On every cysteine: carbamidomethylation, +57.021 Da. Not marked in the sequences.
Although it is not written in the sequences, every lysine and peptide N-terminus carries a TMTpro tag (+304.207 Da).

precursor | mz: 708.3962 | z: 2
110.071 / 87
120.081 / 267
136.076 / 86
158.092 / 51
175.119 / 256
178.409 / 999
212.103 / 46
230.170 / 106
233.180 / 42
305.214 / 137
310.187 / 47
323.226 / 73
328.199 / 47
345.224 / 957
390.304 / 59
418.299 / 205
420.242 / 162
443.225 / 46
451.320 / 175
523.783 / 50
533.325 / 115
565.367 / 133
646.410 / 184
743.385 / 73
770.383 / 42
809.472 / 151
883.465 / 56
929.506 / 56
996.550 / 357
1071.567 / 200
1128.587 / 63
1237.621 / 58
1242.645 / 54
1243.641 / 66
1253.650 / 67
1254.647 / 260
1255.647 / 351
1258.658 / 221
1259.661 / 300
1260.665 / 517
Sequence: DLLYFDGLR (confidence 99%)
Mods: only the fixed ones; Elemental formula: C60[13C]7H103N13[15N]2O18; Explained intensity: 44%; Bonds covered: 7 of 8; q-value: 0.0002; Protein match: Plakophilin-3 (PKP3, Q9Y446); Protein positions: 738-746; Taxon: Homo sapiens
Annotation:
345.224  y3
996.550  y8
120.081  imm(F)
175.119  y1
1071.567  b6
646.410  b3
420.242  b1
809.472  b4
305.214  whole tag
533.325  b2
136.076  imm(Y)
1128.587  b7
883.465  y7
158.092  y1-NH3
328.199  y3-NH3
443.225  y4-NH3
770.383  y6

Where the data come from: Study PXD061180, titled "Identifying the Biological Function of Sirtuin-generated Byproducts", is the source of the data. The sample comes from Homo sapiens. Experimental condition: strain: HCT116; material: cell lysate; extract: soluble fraction after 48-58 °C heat gradient; multiplexed treatments: water control, O-acetyl-ADP-ribose, ADP-ribose, nicotinamide, NAD, AMP (1 mM each). Peptides were generated by digestion with trypsin. Fragmentation was carried out by HCD, with Orbitrap Fusion Lumos as the instrument.